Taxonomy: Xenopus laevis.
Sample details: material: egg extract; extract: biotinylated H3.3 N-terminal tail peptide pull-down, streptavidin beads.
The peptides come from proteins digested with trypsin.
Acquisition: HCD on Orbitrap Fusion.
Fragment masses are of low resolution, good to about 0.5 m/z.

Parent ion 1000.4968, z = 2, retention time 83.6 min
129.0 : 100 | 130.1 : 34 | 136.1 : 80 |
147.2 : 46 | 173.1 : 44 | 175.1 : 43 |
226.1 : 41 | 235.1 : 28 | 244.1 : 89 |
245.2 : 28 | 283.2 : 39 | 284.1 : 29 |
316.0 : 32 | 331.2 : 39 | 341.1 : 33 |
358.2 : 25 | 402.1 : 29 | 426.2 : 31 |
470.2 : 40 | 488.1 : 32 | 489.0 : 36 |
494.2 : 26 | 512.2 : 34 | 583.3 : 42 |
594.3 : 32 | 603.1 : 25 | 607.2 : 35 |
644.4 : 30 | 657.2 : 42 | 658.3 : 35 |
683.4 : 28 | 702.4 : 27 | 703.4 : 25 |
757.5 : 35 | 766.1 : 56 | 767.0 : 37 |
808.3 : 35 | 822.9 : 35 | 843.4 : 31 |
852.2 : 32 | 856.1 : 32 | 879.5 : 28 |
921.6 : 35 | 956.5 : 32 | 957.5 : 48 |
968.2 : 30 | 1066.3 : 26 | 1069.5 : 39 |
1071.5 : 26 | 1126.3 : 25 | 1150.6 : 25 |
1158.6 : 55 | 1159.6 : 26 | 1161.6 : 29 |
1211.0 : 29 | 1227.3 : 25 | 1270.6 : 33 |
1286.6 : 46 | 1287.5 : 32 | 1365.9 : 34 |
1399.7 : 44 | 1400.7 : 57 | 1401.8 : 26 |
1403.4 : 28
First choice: ATADEILQSDLSVYYSPK, probability 99%
PTMs: none; Chemical formula: C89H138N20O32; Monoisotopic mass: 1998.9786 Da; Precursor mass error: +0.2 ppm; Share of listed intensity explained: 40%; Bonds covered: 12 of 17; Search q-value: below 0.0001; Source protein: Protein phosphatase 1E (ppm1e.S, A0A1L8H8C2); Species: Xenopus laevis; Observed mass: 1998.979 Da; Order taken from the database: A1-T2, A3-E5, S12-V13, S16-P17
Assigned peaks: y1-H2O 129.0, y2 or b3 244.1, immonium Y 136.1, y10 1158.6, y11 1286.6, y1 147.2, y12 1399.7, b2 173.1, y5 657.2, b6-H2O 583.3, b3-H2O or y2-H2O 226.1, b5-H2O 470.2, y3 331.2, b4-H2O 341.1, b5 488.1, y11 iso1 1287.5, y8 956.5, y7 843.4, y4 494.2, y10 iso1 1159.6, y9 1071.5